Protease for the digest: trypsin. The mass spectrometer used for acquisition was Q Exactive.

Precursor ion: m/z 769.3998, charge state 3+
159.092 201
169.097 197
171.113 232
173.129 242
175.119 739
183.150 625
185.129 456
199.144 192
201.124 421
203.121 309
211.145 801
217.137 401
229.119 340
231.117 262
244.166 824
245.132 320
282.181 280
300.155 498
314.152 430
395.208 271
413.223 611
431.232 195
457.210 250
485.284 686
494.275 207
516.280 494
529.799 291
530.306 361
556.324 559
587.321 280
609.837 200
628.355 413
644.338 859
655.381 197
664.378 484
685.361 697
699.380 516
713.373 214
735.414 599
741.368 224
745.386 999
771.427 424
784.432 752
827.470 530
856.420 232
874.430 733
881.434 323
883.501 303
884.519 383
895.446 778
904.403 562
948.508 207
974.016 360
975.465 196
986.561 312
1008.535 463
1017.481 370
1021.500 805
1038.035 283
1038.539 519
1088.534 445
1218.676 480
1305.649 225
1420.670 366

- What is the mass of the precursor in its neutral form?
  Take the m/z, subtract 1.00728, multiply what remains by 3, and you get 2305.178 Da.

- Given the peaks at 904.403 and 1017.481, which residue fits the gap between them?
  Here the gap is 113.078, a match for leucine or isoleucine (L/I) with its residue mass of 113.084.

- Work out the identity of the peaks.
  211.145 = b2; 895.446 = y8; 175.119 = y1; 183.150 = a2; 735.414 = y7; 904.403 = b9; 664.378 = y6; 1218.676 = y11; 1008.535 = y9; 1088.534 = b11; 1017.481 = b10; 282.181 = b3; 395.208 = y3; 494.275 = y4; 609.837 = y11++

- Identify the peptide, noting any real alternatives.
  LPAGYSDAELAPLLC(cam)AGIVGYR
Assignment confidence: very strong, 99%